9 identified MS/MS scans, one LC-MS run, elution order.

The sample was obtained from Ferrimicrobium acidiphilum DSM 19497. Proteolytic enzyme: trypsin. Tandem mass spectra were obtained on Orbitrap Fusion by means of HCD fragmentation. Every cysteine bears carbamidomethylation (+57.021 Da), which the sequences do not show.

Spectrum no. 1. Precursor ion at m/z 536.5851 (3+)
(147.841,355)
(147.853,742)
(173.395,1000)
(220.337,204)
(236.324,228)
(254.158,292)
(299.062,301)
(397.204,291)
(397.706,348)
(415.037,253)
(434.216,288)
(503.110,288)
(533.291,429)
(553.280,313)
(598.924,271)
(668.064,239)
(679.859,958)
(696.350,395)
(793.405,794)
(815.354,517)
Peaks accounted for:
  434.22 y3
  533.29 y4
  696.35 y5
  793.41 y6
  397.20 y6++
  254.16 b2
  553.28 b5
  815.35 b7
Likeliest peptide: RPNANM(ox)DPYVVCR
Posterior probability: 99%
Monoisotopic mass: 1606.7344 Da
Explained intensity: 39%
Species: Ferrimicrobium acidiphilum

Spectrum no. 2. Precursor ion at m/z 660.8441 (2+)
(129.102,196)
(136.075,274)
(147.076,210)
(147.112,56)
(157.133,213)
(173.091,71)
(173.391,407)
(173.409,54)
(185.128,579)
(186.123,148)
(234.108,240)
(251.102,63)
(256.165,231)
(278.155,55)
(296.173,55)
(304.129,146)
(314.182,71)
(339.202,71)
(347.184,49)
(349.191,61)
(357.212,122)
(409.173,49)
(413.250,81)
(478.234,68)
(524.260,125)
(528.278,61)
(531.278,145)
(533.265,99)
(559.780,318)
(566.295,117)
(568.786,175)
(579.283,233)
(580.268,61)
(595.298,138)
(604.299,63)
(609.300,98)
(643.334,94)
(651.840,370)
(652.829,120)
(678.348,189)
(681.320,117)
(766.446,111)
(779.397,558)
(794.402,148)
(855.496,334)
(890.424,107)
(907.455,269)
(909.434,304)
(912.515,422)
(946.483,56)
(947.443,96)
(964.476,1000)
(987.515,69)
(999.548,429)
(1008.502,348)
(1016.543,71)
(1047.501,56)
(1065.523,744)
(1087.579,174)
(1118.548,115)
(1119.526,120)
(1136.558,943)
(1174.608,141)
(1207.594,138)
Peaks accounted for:
  147.11 y1
  278.16 y2
  349.19 y3
  478.23 y4
  579.28 y5
  678.35 y6
  779.40 y7
  907.46 y8
  964.48 y9
  1065.52 y10
  533.27 y10++
  1136.56 y11
  568.79 y11++
  1207.59 y12
  604.30 y12++
  185.13 b2
  256.17 b3
  357.21 b4
  643.33 b7
  129.10 y1-H2O
  890.42 y8-NH3
  947.44 y9-NH3
  1047.50 y10-H2O
  524.26 y10-H2O++
  1118.55 y11-H2O
  1119.53 y11-NH3
  559.78 y11-H2O++
  595.30 y12-H2O++
  339.20 b4-H2O
  157.13 a2
  651.84 precursor-H2O++
  173.09 int AT
Likeliest peptide: LAATGQTVTEAMK
Posterior probability: 99%
Monoisotopic mass: 1319.6755 Da
Explained intensity: 60%
Species: Ferrimicrobium acidiphilum

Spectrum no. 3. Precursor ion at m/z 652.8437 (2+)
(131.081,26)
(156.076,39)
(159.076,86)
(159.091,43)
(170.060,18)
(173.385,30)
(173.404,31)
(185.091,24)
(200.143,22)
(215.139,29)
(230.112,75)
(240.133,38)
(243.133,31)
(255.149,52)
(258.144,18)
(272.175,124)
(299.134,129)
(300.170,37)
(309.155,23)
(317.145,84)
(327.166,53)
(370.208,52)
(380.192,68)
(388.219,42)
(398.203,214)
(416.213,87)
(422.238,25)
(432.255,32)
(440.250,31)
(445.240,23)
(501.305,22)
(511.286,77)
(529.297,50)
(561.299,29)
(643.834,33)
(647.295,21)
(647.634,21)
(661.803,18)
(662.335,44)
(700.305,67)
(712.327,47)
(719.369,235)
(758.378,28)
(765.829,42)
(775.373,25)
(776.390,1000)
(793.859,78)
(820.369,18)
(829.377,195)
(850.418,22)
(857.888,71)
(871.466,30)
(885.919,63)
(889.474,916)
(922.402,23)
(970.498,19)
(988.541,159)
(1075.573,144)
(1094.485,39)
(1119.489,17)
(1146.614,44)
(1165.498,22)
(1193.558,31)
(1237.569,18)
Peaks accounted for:
  432.26 y4
  561.30 y5
  719.37 y7
  776.39 y8
  889.47 y9
  445.24 y9++
  988.54 y10
  1075.57 y11
  1146.61 y12
  159.08 b2
  230.11 b3
  317.15 b4
  416.21 b5
  529.30 b6
  758.38 y8-H2O
  871.47 y9-H2O
  299.13 b4-H2O
  398.20 b5-H2O
  511.29 b6-H2O
  131.08 a2
  388.22 a5
  501.31 a6
  643.83 precursor-H2O++
  240.13 int ASV-H2O
  258.14 int ASV
Likeliest peptide: SAASVLGGTESGLR
Posterior probability: 99%
Monoisotopic mass: 1303.6732 Da
Explained intensity: 69%
Species: Ferrimicrobium acidiphilum

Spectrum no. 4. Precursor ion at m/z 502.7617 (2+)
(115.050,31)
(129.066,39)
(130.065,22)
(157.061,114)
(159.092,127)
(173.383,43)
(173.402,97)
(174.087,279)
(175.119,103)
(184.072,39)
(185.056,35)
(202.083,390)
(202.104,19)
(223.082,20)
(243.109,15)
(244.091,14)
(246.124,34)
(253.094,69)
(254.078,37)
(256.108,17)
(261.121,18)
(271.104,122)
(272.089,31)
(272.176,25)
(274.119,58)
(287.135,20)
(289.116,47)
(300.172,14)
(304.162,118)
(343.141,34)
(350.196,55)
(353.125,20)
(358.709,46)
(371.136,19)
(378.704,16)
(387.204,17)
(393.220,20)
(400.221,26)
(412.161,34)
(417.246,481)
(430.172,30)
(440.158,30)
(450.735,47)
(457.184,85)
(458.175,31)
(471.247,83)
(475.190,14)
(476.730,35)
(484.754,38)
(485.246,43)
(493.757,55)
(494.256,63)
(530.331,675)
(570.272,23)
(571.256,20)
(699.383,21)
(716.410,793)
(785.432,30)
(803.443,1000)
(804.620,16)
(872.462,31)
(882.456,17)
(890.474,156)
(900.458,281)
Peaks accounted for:
  175.12 y1
  304.16 y2
  417.25 y3
  530.33 y4
  716.41 y5
  358.71 y5++
  803.44 y6
  890.47 y7
  202.08 b2
  289.12 b3
  475.19 b4
  287.14 y2-NH3
  400.22 y3-NH3
  699.38 y5-NH3
  350.20 y5-NH3++
  785.43 y6-H2O
  393.22 y6-H2O++
  872.46 y7-H2O
  184.07 b2-H2O
  185.06 b2-NH3
  271.10 b3-H2O
  272.09 b3-NH3
  457.18 b4-H2O
  570.27 b5-H2O
  571.26 b5-NH3
  174.09 a2
  261.12 a3
  493.76 precursor-H2O++
  246.12 int SW-CO
  256.11 int SW-H2O
  272.18 int WI-CO
  274.12 int SW
  300.17 int WI
  387.20 int SWI
  159.09 imm(W)
  494.26 precursor-H2O++ M+1
Likeliest peptide: NSSWIIER
Posterior probability: 99%
Monoisotopic mass: 1003.5087 Da
Explained intensity: 80%
Species: Ferrimicrobium acidiphilum

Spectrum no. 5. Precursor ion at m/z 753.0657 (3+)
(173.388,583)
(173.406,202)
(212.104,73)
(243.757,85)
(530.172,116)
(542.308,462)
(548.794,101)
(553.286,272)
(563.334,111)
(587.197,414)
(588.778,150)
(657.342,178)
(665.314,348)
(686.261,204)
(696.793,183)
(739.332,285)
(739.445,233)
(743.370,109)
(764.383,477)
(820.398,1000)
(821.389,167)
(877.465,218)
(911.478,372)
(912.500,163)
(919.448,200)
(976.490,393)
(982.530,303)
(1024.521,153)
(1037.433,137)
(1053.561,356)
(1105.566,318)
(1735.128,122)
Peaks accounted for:
  739.45 y7
  911.48 y9
  982.53 y10
  1053.56 y11
  563.33 b5
  1105.57 b10
  553.29 b10++
Likeliest peptide: VHLNVVEGQEVAAGDPLVEGPK
Posterior probability: 90%
Monoisotopic mass: 2256.1750 Da
Explained intensity: 23%
Species: Ferrimicrobium acidiphilum

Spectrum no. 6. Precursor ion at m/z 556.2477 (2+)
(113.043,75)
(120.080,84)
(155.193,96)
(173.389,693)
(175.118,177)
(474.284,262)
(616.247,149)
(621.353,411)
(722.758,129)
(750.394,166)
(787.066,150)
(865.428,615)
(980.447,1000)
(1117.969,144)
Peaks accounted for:
  175.12 y1
  474.28 y3
  621.35 y4
  750.39 y5
  865.43 y6
  980.45 y7
  120.08 imm(F)
Likeliest peptide: MDDEFWLR
Posterior probability: 99%
Monoisotopic mass: 1110.4804 Da
Explained intensity: 65%
Species: Ferrimicrobium acidiphilum

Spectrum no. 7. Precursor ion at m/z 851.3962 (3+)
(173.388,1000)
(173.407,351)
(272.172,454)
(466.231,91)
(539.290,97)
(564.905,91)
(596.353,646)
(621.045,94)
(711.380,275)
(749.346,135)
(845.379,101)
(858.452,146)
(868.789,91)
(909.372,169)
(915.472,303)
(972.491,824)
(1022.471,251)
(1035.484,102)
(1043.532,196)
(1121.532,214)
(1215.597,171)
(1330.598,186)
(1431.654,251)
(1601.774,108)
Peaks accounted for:
  272.17 y2
  596.35 y5
  711.38 y6
  858.45 y7
  915.47 y8
  972.49 y9
  1043.53 y10
  1330.60 y13
  1431.65 y14
  749.35 b7
  909.37 b8
  1022.47 b9
  1121.53 b10
Likeliest peptide: QGTEVAYCIVTDGDAGGFDPNIPR
Posterior probability: 99%
Monoisotopic mass: 2551.1649 Da
Explained intensity: 64%
Species: Ferrimicrobium acidiphilum

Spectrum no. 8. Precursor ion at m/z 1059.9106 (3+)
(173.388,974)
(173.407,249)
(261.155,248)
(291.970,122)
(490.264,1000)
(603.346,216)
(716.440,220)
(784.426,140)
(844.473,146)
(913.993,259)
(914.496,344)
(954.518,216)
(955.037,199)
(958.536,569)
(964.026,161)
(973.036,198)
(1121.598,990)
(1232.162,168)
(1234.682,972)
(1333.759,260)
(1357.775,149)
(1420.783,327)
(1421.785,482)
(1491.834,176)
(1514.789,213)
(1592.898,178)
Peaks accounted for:
  261.16 y2
  490.26 y4
  603.35 y5
  716.44 y6
  844.47 y7
  958.54 y8
  1121.60 y9
  1234.68 y10
  1333.76 y11
  1420.78 y12
  1491.83 y13
  784.43 b15-H2O++
  913.99 b18-H2O++
  914.50 b18-NH3++
  964.03 b19-NH3++
  1421.79 y12 M+1
Likeliest peptide: IPLKLIAYNDQSSAATASVLYNQLITQNK
Posterior probability: 90%
Monoisotopic mass: 3176.7081 Da
Explained intensity: 71%
Species: Ferrimicrobium acidiphilum

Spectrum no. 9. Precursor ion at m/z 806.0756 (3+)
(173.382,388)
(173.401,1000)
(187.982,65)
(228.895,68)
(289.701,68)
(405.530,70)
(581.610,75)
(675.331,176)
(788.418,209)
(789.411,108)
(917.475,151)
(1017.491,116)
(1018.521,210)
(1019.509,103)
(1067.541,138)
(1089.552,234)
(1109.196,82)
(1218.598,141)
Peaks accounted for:
  675.33 y5
  788.42 y6
  917.48 y7
  1018.52 y8
  1089.55 y9
  1218.60 y10
  1067.54 b11-H2O
Likeliest peptide: LAENAASVEISLEATELEEIER
Posterior probability: 90%
Monoisotopic mass: 2415.2017 Da
Explained intensity: 37%
Species: Ferrimicrobium acidiphilum